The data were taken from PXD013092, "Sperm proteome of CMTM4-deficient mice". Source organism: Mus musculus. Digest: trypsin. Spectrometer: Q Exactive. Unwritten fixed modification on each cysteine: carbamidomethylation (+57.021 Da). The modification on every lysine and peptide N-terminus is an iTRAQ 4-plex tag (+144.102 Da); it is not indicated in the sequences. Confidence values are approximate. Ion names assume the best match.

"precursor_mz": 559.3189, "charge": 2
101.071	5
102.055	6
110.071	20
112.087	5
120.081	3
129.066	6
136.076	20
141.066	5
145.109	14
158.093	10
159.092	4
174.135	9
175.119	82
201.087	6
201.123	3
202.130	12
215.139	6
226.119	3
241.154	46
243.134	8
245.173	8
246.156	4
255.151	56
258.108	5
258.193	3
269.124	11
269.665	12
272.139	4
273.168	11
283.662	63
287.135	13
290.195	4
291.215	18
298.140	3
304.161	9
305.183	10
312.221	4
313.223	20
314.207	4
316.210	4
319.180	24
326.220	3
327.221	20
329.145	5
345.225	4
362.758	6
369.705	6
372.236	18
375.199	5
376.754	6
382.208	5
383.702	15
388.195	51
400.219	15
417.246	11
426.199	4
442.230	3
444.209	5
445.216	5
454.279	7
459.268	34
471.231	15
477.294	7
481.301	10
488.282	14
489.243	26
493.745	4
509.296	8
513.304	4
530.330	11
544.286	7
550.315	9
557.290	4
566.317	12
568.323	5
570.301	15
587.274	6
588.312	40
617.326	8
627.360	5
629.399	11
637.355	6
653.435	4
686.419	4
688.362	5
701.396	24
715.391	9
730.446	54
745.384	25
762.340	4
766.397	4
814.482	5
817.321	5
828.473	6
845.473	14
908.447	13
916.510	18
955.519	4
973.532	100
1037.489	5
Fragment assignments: 175.119 [y1], 304.161 [y2], 417.246 [y3], 530.330 [y4], 629.399 [y5], 730.446 [y6], 845.473 [y7], 916.510 [y8], 202.130 [b1], 273.168 [b2], 388.195 [b3], 489.243 [b4], 588.312 [b5], 701.396 [b6], 814.482 [b7], 158.093 [y1-NH3], 287.135 [y2-NH3], 400.219 [y3-NH3], 513.304 [y4-NH3], 471.231 [b4-H2O], 570.301 [b5-H2O], 174.135 [a1], 245.173 [a2], 550.315 [parent-H2O++], 314.207 [int(TVI)], 102.055 [imm E], 112.087 [imm R-NH3], 145.109 [cleaved tag]
Peptide call: GADTVILER - 0.99
PTMs: only the fixed ones
Formula: C45[13C]3H84N13[15N]O16
Theoretical neutral mass: 1116.6261 Da
Precursor mass error: -2.5 ppm
Cleavages seen: 8 of 8
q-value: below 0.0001
Protein: Phospholipid-transporting ATPase IK (Atp8b3, Q6UQ17)
Position in protein: 569-577
Taxon: Mus musculus